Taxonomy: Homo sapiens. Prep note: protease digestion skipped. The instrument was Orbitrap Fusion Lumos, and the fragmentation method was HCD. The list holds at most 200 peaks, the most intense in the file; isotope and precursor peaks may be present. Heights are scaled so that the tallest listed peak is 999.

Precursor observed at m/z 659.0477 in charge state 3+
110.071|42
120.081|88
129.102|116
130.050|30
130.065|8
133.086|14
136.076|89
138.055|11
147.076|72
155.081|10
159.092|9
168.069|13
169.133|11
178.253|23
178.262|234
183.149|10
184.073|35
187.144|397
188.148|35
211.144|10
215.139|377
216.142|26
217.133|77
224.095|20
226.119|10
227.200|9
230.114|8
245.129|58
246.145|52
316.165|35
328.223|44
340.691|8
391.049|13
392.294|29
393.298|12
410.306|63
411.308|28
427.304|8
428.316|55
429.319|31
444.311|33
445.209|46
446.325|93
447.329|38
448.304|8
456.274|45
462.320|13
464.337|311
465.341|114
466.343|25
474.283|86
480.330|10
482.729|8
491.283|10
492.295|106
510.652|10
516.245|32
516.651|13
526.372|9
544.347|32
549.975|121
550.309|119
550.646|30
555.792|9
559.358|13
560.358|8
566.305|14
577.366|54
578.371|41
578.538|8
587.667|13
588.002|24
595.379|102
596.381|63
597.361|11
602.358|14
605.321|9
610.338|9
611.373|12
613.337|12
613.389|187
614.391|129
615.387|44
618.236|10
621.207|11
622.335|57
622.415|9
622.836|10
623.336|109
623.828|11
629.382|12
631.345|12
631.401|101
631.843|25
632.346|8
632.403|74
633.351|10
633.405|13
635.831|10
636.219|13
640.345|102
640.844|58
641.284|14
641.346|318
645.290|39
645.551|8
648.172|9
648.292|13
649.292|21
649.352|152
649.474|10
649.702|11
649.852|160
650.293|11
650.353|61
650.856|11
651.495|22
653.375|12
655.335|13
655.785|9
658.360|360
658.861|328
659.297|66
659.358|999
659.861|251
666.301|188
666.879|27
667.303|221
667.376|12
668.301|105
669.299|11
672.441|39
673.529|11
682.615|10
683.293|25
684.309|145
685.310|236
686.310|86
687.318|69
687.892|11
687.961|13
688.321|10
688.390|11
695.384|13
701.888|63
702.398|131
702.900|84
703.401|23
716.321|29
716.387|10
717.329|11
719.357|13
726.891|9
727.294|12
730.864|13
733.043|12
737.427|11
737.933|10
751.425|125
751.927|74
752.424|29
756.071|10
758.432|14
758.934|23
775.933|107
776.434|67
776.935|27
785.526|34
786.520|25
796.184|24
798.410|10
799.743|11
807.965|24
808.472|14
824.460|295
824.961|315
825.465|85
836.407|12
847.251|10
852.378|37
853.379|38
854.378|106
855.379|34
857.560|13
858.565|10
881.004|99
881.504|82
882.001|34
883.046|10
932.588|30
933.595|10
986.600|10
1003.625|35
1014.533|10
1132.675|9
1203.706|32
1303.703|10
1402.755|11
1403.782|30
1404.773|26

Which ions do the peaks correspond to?
y1 +Q = 147.076, y2 +V = 246.145, y5 +KAV = 544.347, y6 +K = 672.441, y7 +L = 785.526, y8 +F = 932.588, y9 +A = 1003.625, y10 +E = 1132.675, y11 +A = 1203.706, y11^2 = 602.358, y12^2 +E = 666.879, y13 +A = 1403.782, y13^2 = 702.398, y14^2 +F = 775.933, y15^2 +P = 824.460, y15^3 = 549.975, y16^2 +L = 881.004, y16^3 = 587.667, b2 +TL = 215.139, b3 +L = 328.223, b12 = 1303.703, y1-17 = 130.050, y9-17 = 986.600, a2 = 187.144, precursor-17^3 = 653.375, PFA internal = 316.165, KKAV internal = 427.304, PFAE internal = 445.209, PFAEA internal = 516.245, PFAEAE internal = 645.290, imm. F = 120.081, a2 isotope = 188.148, b2 isotope = 216.142, y15^3 isotope = 550.309, y15^3 2nd isotope = 550.646, y16^3 isotope = 588.002, y12^2 isotope = 667.376, y13^2 isotope = 702.900, y13^2 2nd isotope = 703.401, y14^2 isotope = 776.434, y14^2 2nd isotope = 776.935, y15^2 isotope = 824.961, y15^2 2nd isotope = 825.465, y16^2 isotope = 881.504, y16^2 2nd isotope = 882.001, y8 isotope = 933.595

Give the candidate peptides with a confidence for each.
TLLPFAEAEAFLKKAVVQ
Confidence in the match: near certain